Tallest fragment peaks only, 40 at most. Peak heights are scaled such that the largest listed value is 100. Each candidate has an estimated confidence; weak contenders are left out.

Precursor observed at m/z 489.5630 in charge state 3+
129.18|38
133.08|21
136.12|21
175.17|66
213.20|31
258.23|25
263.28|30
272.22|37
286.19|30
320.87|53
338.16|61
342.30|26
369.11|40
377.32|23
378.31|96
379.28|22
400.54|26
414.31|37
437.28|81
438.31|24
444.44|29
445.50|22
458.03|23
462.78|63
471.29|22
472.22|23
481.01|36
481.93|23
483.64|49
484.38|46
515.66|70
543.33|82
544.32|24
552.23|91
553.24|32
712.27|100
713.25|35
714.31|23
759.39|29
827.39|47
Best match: (+27.99)-TRKEPDC(+57.02)DVYR, probability 85%
Mods: formylation on the N-terminus and carbamidomethylation on C7; Formula: C60H95N19O22S; Bonds covered: 8 of 10
Assignments: {"175.17": "y1", "338.16": "y2", "437.28": "y3", "552.23": "y4", "712.27": "y5", "827.39": "y6", "462.78": "y7^2", "286.19": "b2", "543.33": "b4", "272.22": "b4^2", "320.87": "b5^2", "378.31": "b6^2", "515.66": "b8^2", "377.32": "b9^3", "258.23": "a2", "414.31": "b3 or y6^2", "483.64": "precursor-H2O^3", "136.12": "imm Y", "438.31": "y3+i", "544.32": "b4+i", "553.24": "y4+i", "713.25": "y5+i"}

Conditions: Sample organism: Sus scrofa domesticus. The sample: strain: Duroc; material: seminal plasma extracellular vesicles; method: nano-LC C18, Orbitrap Fusion Lumos, positive mode, data-dependent acquisition. The digest was prepared with trypsin. Ion dissociation was performed by HCD. Fragment masses are of low resolution, good to about 0.5 m/z.